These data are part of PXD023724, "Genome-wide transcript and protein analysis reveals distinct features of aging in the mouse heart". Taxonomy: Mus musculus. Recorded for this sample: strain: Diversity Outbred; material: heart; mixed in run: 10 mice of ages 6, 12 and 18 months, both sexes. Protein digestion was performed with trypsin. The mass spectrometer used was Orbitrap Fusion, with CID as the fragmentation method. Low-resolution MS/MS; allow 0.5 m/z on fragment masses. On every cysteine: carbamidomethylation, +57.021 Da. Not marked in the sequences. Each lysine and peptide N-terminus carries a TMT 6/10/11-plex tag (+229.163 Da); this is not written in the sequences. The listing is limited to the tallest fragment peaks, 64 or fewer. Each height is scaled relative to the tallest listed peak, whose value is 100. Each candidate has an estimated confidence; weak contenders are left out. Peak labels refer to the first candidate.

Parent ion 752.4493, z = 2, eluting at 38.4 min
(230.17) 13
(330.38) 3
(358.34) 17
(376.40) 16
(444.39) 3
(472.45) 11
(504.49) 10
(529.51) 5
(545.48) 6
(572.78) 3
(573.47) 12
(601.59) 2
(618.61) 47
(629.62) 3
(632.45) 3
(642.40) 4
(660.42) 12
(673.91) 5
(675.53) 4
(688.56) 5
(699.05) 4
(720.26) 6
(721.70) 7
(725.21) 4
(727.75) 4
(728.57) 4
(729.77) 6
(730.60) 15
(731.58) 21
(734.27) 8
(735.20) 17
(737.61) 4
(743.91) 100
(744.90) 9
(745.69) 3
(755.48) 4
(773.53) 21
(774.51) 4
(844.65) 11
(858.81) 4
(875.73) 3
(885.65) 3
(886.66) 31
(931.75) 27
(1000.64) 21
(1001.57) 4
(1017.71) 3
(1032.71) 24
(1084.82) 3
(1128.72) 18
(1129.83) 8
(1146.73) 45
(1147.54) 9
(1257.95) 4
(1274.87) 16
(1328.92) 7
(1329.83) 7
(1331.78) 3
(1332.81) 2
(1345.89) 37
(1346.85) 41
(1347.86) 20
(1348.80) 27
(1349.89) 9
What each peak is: 376.40 y1 +K, 504.49 y2 +Q, 618.61 y3 +N, 731.58 y4 +I, 844.65 y5 +L, 931.75 y6 +S, 1032.71 y7 +T, 1146.73 y8 +N, 358.34 b1 +Q, 472.45 b2 +N, 573.47 b3 +T, 660.42 b4 +S, 773.53 b5 +L, 886.66 b6 +I, 1000.64 b7 +N, 1128.72 b8 +Q, 642.40 b4-H2O, 755.48 b5-H2O, 330.38 a1, 444.39 a2, 545.48 a3, 632.45 a4, 743.91 precursor-H2O^2+, 774.51 b5 isotope, 1001.57 b7 isotope, 1147.54 y8 isotope
Candidates, best first:
1. QNTSLINQK - 0.99
Calculated monoisotopic mass: 1502.8822 Da
Backbone bonds with an ion: 8 of 8
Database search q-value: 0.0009
Order taken from the database: none